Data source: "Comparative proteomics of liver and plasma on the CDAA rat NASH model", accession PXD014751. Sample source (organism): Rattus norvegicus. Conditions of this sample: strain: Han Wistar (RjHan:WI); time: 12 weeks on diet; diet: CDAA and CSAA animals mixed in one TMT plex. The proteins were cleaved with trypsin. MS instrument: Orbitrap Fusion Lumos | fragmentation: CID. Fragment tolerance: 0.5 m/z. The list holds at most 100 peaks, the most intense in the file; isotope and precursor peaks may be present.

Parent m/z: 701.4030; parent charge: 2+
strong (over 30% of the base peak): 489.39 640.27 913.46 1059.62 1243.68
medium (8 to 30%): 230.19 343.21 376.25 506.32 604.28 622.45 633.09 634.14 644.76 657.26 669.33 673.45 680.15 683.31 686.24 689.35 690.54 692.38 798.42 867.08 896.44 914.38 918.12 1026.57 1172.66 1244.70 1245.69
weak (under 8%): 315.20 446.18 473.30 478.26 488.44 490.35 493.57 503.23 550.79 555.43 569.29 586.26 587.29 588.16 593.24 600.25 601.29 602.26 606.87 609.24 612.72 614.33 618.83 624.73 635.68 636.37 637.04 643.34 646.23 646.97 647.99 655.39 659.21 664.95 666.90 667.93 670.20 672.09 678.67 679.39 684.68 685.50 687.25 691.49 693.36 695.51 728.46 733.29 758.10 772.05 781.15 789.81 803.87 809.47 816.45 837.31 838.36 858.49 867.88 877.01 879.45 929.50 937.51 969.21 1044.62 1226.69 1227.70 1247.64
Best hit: [+229.1629]-LYYEDLK[+229.1629]
Certainty: 99%
Modifications: a TMT 6/10/11-plex tag on the N-terminus and a TMT 6/10/11-plex tag on K7; Molecular formula: C61[13C]8H106N10[15N]2O18; Theoretical neutral mass: 1400.7957 Da; Backbone bonds with an ion: 6 of 6; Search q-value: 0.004; Observed mass: 1400.791 Da
Interpreted peaks:
315.20,a(1)
343.21,b(1)
376.25,y(1)
478.26,a(2)
489.39,y(2)
490.35,y(2) isotope
506.32,b(2)
604.28,y(3)
669.33,b(3)
670.20,b(3) isotope
692.38,precursor-H2O^2
798.42,b(4)
879.45,y(5)-NH3
896.44,y(5)
913.46,b(5)
914.38,b(5) isotope
1026.57,b(6)
1059.62,y(6)